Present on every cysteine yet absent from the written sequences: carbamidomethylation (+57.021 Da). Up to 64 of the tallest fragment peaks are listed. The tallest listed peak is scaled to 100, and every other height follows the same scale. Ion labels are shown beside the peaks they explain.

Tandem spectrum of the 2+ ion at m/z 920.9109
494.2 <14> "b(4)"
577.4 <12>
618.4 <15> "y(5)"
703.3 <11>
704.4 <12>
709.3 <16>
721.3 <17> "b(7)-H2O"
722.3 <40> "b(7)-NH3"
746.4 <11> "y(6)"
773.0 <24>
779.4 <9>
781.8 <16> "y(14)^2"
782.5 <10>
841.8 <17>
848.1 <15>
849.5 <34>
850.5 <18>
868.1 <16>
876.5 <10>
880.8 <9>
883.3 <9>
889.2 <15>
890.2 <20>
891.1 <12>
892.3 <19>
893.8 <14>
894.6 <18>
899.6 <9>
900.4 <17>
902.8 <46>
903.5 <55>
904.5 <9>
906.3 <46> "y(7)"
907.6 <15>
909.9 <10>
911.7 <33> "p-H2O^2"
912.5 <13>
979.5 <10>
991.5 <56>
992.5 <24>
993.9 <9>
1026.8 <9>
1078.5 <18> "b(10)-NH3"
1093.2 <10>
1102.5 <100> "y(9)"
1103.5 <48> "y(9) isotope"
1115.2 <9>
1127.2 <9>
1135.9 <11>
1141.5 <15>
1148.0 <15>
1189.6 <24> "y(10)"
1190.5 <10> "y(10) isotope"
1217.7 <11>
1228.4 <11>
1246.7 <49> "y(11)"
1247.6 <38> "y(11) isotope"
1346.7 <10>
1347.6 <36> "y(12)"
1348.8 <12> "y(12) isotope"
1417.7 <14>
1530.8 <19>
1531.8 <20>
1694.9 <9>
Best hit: FMNTTGSPVCQDLQDK - very strong
Modified residues: only the fixed ones; Molecular formula: C76H121N21O28S2; Calculated mass: 1839.8131 Da; Intensity explained: 41%; Backbone bonds with an ion: 8 of 15; Source protein: Coiled-coil-helix-coiled-coil-helix domain-containing protein 3, mitochondrial (A0A8W8MPJ6); Order not fixed by the main ion series: F1-M2, N3-T4, P8-V9, D12-K16

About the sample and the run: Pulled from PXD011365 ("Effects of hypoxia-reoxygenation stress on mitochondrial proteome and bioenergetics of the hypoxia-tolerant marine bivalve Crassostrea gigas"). Organism(s): Magallana gigas. Sample conditions: material: gill mitochondria; extract: phosphoprotein-enriched mitochondrial proteins. The digest was prepared with trypsin. Fragments were measured at unit resolution, so match them within 0.5 m/z.